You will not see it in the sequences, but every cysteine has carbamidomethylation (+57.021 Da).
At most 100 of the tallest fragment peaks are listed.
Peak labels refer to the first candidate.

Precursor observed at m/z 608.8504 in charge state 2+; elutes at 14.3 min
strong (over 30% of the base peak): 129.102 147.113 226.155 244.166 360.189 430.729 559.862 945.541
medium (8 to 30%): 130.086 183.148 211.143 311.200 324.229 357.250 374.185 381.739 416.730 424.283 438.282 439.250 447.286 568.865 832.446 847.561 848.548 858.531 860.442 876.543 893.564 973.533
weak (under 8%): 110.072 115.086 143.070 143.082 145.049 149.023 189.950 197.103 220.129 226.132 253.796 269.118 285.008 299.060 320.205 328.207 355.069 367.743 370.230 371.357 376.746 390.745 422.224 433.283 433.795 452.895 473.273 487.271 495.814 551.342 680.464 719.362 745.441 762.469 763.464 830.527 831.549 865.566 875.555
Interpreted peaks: 129.102 (y(1)-18); 130.086 (y(1)-17); 147.113 (y(1)); 211.143 (b(2)-17); 226.155 (y(2)-18); 244.166 (y(2)); 357.250 (y(3)); 430.729 (b(7)^2); 487.271 (b(8)^2); 860.442 (b(7)); 945.541 (a(8)); 973.533 (b(8))
Proposed sequence: KVEFVQELPK (0.85)
Calculated monoisotopic mass: 1215.6863 Da; Explained intensity: 45%; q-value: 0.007; From protein: Acyl-coenzyme A synthetase ACSM4, mitochondrial (ACSM4, P0C7M7); Stretches of unproven order: K1-E7

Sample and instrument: The biological material was derived from Homo sapiens. Recorded for this sample: treatment: bait MBTPS1 (S1P); extract: co-immunoprecipitation. Cleavage enzyme: trypsin. Recorded with HCD fragmentation (instrument: TripleTOF 5600).